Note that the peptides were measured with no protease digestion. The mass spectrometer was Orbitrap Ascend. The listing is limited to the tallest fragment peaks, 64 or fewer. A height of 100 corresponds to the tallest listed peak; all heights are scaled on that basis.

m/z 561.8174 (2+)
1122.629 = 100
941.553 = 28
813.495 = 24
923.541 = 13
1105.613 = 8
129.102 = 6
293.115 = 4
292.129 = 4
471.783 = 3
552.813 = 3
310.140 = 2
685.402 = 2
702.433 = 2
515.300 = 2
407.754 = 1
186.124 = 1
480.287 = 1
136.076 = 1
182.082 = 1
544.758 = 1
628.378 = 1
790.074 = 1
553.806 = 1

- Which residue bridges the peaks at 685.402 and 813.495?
  They sit 128.093 apart, and that matches lysine (K) (residue mass 128.095).

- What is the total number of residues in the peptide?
  9 residues.

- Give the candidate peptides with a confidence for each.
  1) RKTELGKQY, 99%

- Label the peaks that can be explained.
  - immonium Y, 136.076
- y1, 182.082
- y2-H2O, 292.129
- y2-NH3, 293.115
- y2, 310.140
- b4, 515.300
- precursor-H2O++, 552.813
- b5, 628.378
- b6, 685.402
- b7, 813.495
- b8-H2O, 923.541
- b8, 941.553
- precursor, 1122.629

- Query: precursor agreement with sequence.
  The m/z calculates to 561.8169, so the error is +0.8 ppm.

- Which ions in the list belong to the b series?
  b4, b5, b6, b7 and b8.